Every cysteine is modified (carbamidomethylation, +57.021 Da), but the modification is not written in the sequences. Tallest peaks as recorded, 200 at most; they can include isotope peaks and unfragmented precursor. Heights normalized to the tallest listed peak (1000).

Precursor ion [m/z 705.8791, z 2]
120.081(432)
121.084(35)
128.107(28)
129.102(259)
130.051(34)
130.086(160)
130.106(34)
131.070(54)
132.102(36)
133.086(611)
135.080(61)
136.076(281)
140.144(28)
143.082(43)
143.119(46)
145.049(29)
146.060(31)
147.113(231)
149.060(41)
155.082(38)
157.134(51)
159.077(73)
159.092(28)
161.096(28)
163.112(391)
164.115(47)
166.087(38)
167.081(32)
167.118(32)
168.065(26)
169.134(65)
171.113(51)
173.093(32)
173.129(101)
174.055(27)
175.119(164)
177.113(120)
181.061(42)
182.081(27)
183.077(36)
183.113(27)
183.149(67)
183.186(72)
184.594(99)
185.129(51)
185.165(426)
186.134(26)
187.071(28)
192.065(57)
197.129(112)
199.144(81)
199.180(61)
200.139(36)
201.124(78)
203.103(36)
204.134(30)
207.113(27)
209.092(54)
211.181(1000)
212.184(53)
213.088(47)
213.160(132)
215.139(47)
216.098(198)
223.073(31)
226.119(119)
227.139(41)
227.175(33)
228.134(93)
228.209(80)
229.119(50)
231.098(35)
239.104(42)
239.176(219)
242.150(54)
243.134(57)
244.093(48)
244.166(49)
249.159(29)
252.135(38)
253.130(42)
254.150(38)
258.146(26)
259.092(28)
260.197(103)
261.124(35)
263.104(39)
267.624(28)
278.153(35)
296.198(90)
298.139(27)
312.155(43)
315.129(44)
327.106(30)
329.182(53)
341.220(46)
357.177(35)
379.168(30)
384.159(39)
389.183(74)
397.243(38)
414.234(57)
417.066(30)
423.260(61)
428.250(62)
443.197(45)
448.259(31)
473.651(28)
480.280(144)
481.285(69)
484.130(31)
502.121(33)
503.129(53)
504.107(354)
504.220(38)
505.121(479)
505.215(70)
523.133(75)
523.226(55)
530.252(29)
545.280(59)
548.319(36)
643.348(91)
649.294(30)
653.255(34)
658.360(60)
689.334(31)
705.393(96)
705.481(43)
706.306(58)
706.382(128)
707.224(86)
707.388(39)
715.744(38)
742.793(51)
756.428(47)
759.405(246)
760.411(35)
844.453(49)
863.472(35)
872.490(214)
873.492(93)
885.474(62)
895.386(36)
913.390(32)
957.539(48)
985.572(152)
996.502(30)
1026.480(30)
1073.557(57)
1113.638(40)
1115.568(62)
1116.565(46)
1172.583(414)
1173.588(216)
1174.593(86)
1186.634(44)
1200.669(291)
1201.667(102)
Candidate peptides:
1. [Delta:H(2)C(2)]-VLGTEELYGYLK (prob. 85%)
Modified residues: an acetaldehyde adduct on the N-terminus | Precursor mass error: -0.4 ppm | Matched intensity: 28% | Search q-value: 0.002 | From protein: Casein kinase II subunit alpha' (CSNK2A2, P19784) | Location: 249-260 | Protein's organism: Homo sapiens | Measured neutral mass: 1409.744 Da | Residues whose order the peaks leave open: V1-L2
Explained peaks:
y1	147.113
y2	260.197
y3	423.260
y4	480.280
y5	643.348
y6	756.428
y7	885.474
y9	1115.568
y10	1172.583
b2	239.176
b3	296.198
b4	397.243
y1-H2O	129.102
y1-NH3	130.086
y8-H2O	996.502
a2	211.181
Y immonium	136.076
y1-H2O isotope	130.106
a2 isotope	212.184
y4 isotope	481.285
y9 isotope	1116.565
y10 isotope	1173.588
y10 2nd isotope	1174.593

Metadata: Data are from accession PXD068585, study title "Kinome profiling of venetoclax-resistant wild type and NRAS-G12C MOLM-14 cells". Material from Homo sapiens was analysed. Conditions of this sample: strain: MOLM-14; material: cells; genotype: NRAS G12C; extract: multiplexed kinase inhibitor bead enrichment. enzyme=trypsin. These are HCD spectra acquired on Q Exactive HF.